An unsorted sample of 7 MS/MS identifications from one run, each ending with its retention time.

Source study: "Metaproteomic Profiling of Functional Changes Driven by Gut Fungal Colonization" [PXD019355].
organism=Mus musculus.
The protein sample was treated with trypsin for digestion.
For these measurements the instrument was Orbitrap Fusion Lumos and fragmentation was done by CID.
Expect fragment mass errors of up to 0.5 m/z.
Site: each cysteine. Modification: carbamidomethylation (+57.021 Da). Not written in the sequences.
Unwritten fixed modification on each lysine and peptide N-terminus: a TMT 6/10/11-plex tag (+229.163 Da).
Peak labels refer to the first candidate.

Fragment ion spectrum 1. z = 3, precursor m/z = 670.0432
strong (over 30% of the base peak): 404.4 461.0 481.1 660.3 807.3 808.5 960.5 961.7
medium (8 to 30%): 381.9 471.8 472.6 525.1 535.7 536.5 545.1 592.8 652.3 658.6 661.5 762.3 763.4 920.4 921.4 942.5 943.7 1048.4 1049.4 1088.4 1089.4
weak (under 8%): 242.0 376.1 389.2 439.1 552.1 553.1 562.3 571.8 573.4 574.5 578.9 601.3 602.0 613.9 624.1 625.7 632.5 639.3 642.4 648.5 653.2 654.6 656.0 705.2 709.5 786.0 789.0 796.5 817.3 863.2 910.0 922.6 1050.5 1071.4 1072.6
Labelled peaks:
439.1,y3+ +TYR
762.3,y6+ +PII
381.9,y6++
960.5,y8+ +PT
481.1,y8++
545.1,y9++ +Q
601.3,y10++ +I
789.0,y13++ +EVF
660.3,b4+
807.3,b5+ +F
920.4,b6+ +I
1048.4,b7+ +Q
525.1,b7++
573.4,b8++ +P
942.5,y8-H2O+
471.8,y8-H2O++
535.7,y9-H2O++
592.8,y10-NH3++ or y10-H2O++
763.4,y6+ isotope
808.5,b5+ isotope
921.4,b6+ isotope
Matches:
1. AMEVFIQPTPIITYR	almost certain, 99%
tR = 118.2 min

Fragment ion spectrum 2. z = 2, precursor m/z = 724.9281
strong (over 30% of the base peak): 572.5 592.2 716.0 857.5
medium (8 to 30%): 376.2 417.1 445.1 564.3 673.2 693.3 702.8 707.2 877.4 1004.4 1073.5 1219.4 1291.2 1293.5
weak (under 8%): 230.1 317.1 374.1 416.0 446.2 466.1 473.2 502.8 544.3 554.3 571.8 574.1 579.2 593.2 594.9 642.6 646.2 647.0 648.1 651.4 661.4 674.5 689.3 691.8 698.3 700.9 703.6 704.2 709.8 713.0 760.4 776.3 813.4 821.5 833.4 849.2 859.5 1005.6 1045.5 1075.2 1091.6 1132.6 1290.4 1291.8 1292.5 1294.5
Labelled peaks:
376.2,y1+ +K
572.5,y3+ +PV
673.2,y4+ +T
760.4,y5+ +S
857.5,y6+ +P
1004.4,y7+ +F
502.8,y7++
1132.6,y9+ +GA
317.1,b1+ +S
374.1,b2+ +G
445.1,b3+ +A
592.2,b4+ +F
689.3,b5+ +P
776.3,b6+ +S
877.4,b7+ +T
1073.5,b9+ +PV
554.3,y3-H2O+
574.1,b4-H2O+
859.5,b7-H2O+
417.1,a3+
564.3,a4+
1045.5,a9+
716.0,p-H2O++
446.2,b3+ isotope
593.2,b4+ isotope
1005.6,y7+ isotope
Matches:
1. SGAFPSTPVK	almost certain, 99%
tR = 64.1 min

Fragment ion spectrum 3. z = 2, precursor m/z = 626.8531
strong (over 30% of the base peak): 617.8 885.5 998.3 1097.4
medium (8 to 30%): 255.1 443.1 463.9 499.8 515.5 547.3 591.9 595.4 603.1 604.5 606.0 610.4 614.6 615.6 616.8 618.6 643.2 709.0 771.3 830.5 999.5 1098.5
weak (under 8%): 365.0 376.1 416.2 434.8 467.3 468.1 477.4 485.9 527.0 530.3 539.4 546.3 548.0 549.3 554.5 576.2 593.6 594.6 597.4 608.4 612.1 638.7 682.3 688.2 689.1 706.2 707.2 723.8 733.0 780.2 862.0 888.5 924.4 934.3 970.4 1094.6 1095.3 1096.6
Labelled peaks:
255.1,y2+ +VH
610.4,y5+ +QNI
416.2,b1+ +W
515.5,b2+ +V
643.2,b3+ +Q
771.3,b4+ +Q
885.5,b5+ +N
998.3,b6+ +I
1097.4,b7+ +V
970.4,a6+
617.8,p-H2O++
999.5,b6+ isotope
1098.5,b7+ isotope
Matches:
1. WVQQNIVH	almost certain, 99%
tR = 66.8 min

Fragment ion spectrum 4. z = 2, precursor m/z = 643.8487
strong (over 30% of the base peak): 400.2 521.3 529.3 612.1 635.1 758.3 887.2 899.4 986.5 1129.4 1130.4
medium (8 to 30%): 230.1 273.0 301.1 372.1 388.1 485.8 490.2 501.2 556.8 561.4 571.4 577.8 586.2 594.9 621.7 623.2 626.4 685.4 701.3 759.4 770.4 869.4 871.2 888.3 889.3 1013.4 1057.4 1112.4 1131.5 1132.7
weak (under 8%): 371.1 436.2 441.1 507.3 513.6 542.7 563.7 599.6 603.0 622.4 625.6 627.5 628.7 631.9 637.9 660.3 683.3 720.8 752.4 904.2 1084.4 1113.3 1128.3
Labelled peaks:
388.1,y3+ +NVR
701.3,y6+ +PSE
758.3,y7+ +G
887.2,y8+ +E
986.5,y9+ +V
301.1,b1+ +A
400.2,b2+ +V
529.3,b3+ +E
586.2,b4+ +G
683.3,b5+ +P
770.4,b6+ +S
899.4,b7+ +E
1013.4,b8+ +N
1112.4,b9+ +V
371.1,y3-NH3+
869.4,y8-H2O+
752.4,b6-H2O+
372.1,a2+
501.2,a3+
635.1,p-H2O++
759.4,y7+ isotope
888.3,y8+ isotope
1113.3,b9+ isotope
Matches:
1. AVEGPSENVR	almost certain, 99%
tR = 29.8 min

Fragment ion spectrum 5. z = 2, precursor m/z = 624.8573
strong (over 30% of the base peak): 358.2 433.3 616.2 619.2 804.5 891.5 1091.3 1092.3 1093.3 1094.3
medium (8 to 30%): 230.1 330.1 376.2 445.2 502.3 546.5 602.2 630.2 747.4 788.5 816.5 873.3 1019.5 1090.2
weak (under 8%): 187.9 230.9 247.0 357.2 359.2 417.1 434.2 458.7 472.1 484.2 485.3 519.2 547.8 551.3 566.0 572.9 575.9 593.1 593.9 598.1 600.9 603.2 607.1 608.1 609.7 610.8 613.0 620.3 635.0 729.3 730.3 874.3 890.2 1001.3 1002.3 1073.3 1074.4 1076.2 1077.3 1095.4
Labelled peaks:
376.2,y1+ +K
433.3,y2+ +G
619.2,y3+ +W
747.4,y4+ +Q
804.5,y5+ +G
891.5,y6+ +S
358.2,b1+ +Q
445.2,b2+ +S
502.3,b3+ +G
630.2,b4+ +Q
816.5,b5+ +W
873.3,b6+ +G
730.3,y4-NH3+
484.2,b3-H2O+
330.1,a1+
417.1,a2+
602.2,y3-NH3+ or a4+
616.2,p-H2O++
434.2,y2+ isotope
620.3,y3+ isotope
874.3,b6+ isotope
Matches:
1. QSGQWGK	almost certain, 99%
tR = 38.3 min

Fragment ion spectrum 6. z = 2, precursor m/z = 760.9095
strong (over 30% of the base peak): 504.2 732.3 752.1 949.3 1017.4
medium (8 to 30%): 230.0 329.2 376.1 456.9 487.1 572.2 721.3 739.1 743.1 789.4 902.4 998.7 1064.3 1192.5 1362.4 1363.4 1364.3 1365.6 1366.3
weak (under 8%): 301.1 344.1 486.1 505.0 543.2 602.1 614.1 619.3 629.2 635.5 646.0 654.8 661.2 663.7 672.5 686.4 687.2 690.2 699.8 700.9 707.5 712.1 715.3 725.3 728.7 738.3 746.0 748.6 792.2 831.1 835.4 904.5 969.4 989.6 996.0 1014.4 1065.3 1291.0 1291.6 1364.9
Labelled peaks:
376.1,y1+ +K
504.2,y2+ +Q
619.3,y3+ +D
690.2,y4+ +A
789.4,y5+ +V
904.5,y6+ +D
1064.3,y7+ +C
1192.5,y8+ +Q
329.2,b1+ +V
732.3,b4+ +QCD
902.4,b6+ +VA
1017.4,b7+ +D
715.3,b4-NH3+
301.1,a1+
752.1,p-H2O++
1065.3,y7+ isotope
Matches:
1. VQCDVADQK	almost certain, 99%
tR = 43.7 min

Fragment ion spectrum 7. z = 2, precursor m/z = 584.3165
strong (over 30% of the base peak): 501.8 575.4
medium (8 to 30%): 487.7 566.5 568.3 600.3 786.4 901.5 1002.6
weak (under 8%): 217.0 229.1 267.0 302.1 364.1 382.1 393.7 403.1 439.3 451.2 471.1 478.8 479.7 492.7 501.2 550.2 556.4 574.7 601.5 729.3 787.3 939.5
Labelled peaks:
267.0,y2+ +TF
382.1,y3+ +D
568.3,y4+ +W
600.3,b4+
786.4,b5+ +W
901.5,b6+ +D
1002.6,b7+ +T
550.2,y4-H2O+
575.4,p-H2O++
601.5,b4+ isotope
787.3,b5+ isotope
Matches:
1. GLSIWDTF	almost certain, 99%
tR = 127.9 min